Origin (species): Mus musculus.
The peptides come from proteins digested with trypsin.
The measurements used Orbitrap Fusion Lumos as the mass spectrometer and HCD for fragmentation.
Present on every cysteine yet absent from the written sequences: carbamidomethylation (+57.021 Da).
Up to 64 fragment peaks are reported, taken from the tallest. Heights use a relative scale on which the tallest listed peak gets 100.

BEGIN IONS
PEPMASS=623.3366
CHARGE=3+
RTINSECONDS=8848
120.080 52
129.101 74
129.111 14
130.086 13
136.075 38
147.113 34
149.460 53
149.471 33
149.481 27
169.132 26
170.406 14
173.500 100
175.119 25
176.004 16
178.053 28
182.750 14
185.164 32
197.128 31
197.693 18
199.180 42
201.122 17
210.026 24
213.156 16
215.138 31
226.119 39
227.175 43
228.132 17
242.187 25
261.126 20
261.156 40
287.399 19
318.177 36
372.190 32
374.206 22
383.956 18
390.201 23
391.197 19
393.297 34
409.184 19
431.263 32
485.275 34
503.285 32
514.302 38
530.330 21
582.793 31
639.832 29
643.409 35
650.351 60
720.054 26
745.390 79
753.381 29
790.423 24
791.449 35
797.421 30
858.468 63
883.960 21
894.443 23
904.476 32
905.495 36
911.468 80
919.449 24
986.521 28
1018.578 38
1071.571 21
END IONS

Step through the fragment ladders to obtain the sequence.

Precursor m/z 623.3366 at 3+ works out to 1866.988 Da neutral mass.

Stepping through the y ions from the C-terminus, beginning from water plus a proton (19.018):
y1 147.113: +128.095 = K
y2 261.156: +114.043 = N
y3 390.201: +129.045 = E
y4 503.285: +113.084 = L/I
y5 650.351: +147.066 = F
y6 797.421: +147.070 = F
y7 911.468: +114.047 = N
Remainder from the last y ion to MH+: 956.53 = an unread stretch

Stepping through the b ions from the N-terminus, beginning from a proton (1.007):
b2 242.187: +241.180 = tentatively K + L/I, order unknown
b4 485.275: +243.088 = tentatively D + Q, or E + N, or G + W, order unknown
b6 745.390: +260.115 = tentatively L/I + M(+15.99), or P + Y, order unknown
b7 858.468: +113.078 = L/I
b9 1071.571: +213.103 = tentatively G + R, or N + V, order unknown

Across the two ladders, b 858.468 to the complement of y 911.468: 99.07 = V

Sequence with mass gaps: {241.180}{243.088}{260.115}LVNFFLENK. Each L may be isoleucine.

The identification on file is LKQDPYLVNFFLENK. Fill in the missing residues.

LK accounts for the 241.180 gap (calc. 241.179).
QD accounts for the 243.088 gap (calc. 243.086).
PY accounts for the 260.115 gap (calc. 260.116).
Peptide mass: 1866.988 Da (calculated).

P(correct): 99%
Fragment matches: y7 (911.468) | b6 (745.390) | y1-H2O (129.101) | b7 (858.468) | y5 (650.351) | imm F (120.080) | y2 (261.156) | imm Y (136.075) | y1 (147.113) | b4 (485.275) | y4 (503.285) | y3-H2O (372.190) | y6 (797.421) | b2 (242.187) | y3 (390.201) | y7-NH3 (894.443) | int(PYL) (374.206) | b9 (1071.571) | y1-NH3 (130.086)